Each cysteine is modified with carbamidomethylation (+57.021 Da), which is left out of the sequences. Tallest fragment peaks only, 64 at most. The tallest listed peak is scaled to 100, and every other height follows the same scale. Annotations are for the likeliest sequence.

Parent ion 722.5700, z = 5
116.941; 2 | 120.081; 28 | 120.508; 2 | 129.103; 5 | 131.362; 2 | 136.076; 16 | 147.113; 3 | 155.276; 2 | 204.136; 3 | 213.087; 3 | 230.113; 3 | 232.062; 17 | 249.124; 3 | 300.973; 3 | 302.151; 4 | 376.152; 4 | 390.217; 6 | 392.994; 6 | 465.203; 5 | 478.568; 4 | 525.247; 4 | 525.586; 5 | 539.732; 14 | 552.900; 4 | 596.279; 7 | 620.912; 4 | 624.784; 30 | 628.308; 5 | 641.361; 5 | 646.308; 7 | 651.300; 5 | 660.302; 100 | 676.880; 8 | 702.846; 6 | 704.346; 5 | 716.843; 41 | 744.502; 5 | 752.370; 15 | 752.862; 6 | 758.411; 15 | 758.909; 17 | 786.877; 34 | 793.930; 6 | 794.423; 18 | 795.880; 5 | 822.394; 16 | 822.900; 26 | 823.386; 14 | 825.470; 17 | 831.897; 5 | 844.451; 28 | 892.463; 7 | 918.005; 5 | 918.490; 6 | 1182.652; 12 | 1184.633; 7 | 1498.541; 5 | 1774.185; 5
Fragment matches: [(120.08, "imm(F)"), (129.10, "y1-H2O"), (136.08, "imm(Y)"), (147.11, "y1"), (204.14, "y2"), (230.11, "int ASA"), (249.12, "int FT"), (390.22, "y3"), (539.73, "b9++"), (596.28, "b10++"), (624.78, "b11++"), (641.36, "y11++"), (651.30, "b12-H2O++"), (660.30, "b12++"), (676.88, "y12++"), (716.84, "b13++"), (752.37, "b14++"), (758.41, "y13++"), (758.91, "y13++ M+1"), (786.88, "b15-H2O++"), (793.93, "y14++"), (795.88, "b15++"), (822.39, "b16-H2O++"), (822.90, "b16-H2O++ M+1"), (825.47, "y7"), (844.45, "y15++"), (918.01, "y16++"), (1182.65, "y10")]
Best match: M[+15.9949]THHHPTGYLGALASALFTAYAVNSRPPLQWGK [almost certain]
Mods: oxidation on M1; Elemental formula: C165H246N46O44S; Calculated mass: 3607.8147 Da; Bonds covered: 18 of 32; From protein: ADP-ribosylhydrolase ARH1 (ADPRH, P54922); Measured neutral mass: 3607.814 Da; Order not fixed by the main ion series: M1-Y9, A16-L17, N24-R26, P27-Q30

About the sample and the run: Sample organism: Homo sapiens. Enzyme: trypsin. Fragmentation method: HCD.